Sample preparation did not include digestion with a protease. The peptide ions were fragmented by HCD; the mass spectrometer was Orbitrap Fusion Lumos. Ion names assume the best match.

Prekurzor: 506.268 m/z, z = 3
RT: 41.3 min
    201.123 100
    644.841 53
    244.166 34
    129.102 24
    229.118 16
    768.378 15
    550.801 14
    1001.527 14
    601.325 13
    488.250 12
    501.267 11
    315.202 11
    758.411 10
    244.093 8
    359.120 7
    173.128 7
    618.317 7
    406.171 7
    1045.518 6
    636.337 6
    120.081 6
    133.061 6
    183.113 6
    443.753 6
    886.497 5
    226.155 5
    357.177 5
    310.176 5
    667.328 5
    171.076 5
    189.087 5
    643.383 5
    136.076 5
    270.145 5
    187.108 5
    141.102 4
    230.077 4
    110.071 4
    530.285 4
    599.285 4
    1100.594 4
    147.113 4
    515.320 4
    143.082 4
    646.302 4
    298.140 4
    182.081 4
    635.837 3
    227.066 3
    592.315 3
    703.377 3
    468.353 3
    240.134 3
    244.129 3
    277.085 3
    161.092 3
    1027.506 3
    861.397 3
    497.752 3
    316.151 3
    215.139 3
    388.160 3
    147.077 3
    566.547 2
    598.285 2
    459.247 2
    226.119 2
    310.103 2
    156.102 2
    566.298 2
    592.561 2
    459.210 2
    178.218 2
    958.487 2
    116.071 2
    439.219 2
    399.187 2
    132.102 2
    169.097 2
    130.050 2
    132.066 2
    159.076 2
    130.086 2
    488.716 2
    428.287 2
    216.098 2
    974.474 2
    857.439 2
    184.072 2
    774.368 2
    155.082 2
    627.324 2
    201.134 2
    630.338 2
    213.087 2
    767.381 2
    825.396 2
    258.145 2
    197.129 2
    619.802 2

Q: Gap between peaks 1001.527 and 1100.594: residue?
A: With a residue mass of 99.068, valine (V) matches the gap of 99.067.

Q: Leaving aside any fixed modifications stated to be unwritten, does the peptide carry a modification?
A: Nope.

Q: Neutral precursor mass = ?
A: A neutral mass of 1515.782 Da follows from (m/z − 1.00728) × 3.

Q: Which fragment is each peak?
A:
147.113 y1 +K
244.166 y2 +P
315.202 y3 +A
428.287 y4 +I
515.320 y5 +S
643.383 y6 +Q
758.411 y7 +D
886.497 y8 +K
443.753 y8++
1001.527 y9 +D
501.267 y9++
1100.594 y10 +V
550.801 y10++
601.325 y11++ +T
644.841 y12++ +S
229.118 b2 +DL
316.151 b3 +S
129.102 y1-H2O
130.086 y1-NH3
226.155 y2-H2O
592.315 y11-H2O++
635.837 y12-H2O++
298.140 b3-H2O
399.187 b4-H2O
201.123 a2
141.102 internal AP-CO
161.092 internal ST-CO
169.097 internal AP
171.076 internal ST-H2O
189.087 internal ST
216.098 internal QS
244.093 internal DQ
244.129 internal DK

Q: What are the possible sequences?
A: DLSTVDKDQSIAPK (prob. 99%)

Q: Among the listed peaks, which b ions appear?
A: b2 and b3.